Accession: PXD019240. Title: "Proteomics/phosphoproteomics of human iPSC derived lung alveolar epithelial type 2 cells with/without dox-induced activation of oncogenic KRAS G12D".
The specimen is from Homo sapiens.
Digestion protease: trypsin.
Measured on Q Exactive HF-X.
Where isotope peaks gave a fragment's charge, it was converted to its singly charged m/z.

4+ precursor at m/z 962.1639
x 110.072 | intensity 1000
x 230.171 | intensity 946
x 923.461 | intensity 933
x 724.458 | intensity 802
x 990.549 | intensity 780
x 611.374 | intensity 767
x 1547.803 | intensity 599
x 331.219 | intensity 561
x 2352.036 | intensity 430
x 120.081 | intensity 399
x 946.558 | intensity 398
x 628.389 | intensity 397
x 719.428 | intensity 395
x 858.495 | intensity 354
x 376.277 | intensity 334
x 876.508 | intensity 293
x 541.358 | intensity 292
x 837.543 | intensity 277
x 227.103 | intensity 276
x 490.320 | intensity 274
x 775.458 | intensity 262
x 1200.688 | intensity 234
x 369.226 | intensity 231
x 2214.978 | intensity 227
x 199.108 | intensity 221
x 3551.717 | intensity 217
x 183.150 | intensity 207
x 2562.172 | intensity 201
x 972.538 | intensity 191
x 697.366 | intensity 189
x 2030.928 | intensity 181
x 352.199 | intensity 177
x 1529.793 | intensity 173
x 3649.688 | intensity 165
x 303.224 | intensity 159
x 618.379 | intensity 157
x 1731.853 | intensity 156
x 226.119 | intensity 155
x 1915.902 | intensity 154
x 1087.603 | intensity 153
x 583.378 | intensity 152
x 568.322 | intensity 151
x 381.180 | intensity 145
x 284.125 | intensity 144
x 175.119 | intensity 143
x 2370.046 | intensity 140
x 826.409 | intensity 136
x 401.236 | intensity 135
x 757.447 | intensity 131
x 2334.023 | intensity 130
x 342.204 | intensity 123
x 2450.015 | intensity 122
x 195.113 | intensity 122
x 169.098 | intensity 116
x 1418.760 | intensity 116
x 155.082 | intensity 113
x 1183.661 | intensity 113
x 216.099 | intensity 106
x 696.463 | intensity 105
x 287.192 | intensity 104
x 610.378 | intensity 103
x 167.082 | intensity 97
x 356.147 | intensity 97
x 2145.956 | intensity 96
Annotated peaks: 110.072: imm(H); 120.081: imm(F); 216.099: int TN; 230.171: whole tag; 303.224: a1; 331.219: b1; 376.277: y1; 401.236: y5-NH3 2+; 490.320: y2; 541.358: b3; 610.378: b4-H2O; 618.379: y3; 628.389: b4; 719.428: y4; 757.447: b5-H2O; 775.458: b5; 858.495: b6-H2O; 876.508: b6; 946.558: y7; 972.538: b7-H2O; 990.549: b7; 1087.603: b8; 1183.661: b9-NH3; 1200.688: b9; 1529.793: y12-H3PO4; 1731.853: y14-H3PO4
Hits:
1) (tmt)-TPLSFTNPLHS(ph)DDS(ph)DSDERNS(ph)DGAVTQNK(tmt) - 45%
2) (tmt)-TPLSFTNPLHS(ph)DDS(ph)DS(ph)DERNSDGAVTQNK(tmt) - 40%
3) (tmt)-TPLSFTNPLHS(ph)DDSDS(ph)DERNS(ph)DGAVTQNK(tmt) - 5%
Species: Homo sapiens | Neutral mass: 3844.626 Da